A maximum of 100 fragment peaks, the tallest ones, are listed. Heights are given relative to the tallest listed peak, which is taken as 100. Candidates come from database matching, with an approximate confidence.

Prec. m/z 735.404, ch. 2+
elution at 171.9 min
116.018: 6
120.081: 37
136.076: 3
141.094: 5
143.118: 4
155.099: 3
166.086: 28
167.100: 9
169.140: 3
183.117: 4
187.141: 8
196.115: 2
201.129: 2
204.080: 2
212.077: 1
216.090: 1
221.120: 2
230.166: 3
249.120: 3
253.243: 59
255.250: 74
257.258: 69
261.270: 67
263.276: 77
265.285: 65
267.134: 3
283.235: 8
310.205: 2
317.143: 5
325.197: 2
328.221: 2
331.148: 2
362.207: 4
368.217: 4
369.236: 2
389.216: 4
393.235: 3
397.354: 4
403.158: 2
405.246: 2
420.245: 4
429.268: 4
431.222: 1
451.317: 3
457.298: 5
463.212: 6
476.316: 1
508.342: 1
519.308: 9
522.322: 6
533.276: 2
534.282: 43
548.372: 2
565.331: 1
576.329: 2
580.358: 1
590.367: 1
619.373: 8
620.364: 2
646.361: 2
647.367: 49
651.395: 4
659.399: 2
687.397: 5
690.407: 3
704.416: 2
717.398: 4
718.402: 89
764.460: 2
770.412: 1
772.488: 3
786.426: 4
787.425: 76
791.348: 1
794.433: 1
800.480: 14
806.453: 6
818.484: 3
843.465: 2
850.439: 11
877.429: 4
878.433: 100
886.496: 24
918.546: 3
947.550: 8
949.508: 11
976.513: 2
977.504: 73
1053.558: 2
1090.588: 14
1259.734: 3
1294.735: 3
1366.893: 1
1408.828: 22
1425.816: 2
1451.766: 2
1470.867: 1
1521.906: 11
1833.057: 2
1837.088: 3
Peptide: [+304.2071]-DNIAC[+57.0215]VILTF
Reliability: secure
Other contenders: none close
PTMs: a TMTpro tag on the N-terminus and carbamidomethylation on C5
Monoisotopic mass: 1468.7920 Da
Bonds covered: 9 of 9
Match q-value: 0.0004
Neutral mass: 1468.793 Da
Specificity: one end was not made by the enzyme
Peak annotations:
F immonium 120.08
y1 166.09
y2-18 249.12
y2 267.13
int. ILT 328.22
y3-18 362.21
b1 420.25
b2 534.28
a3 619.37
b3 647.37
a4 690.41
b4 718.40
a5 850.44
b5 878.43
a6 949.51
b6 977.50
b7 1090.59

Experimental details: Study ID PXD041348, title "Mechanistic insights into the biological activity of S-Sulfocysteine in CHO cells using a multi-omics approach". The material is from Cricetulus griseus. The sample: run type: fraction series; strain: CHO-K1 GS; material: cells; extract: tryptic peptides, high pH reversed-phase fraction; fraction: fraction 3. Proteins were cut into peptides with trypsin. Spectrometer: timsTOF Pro.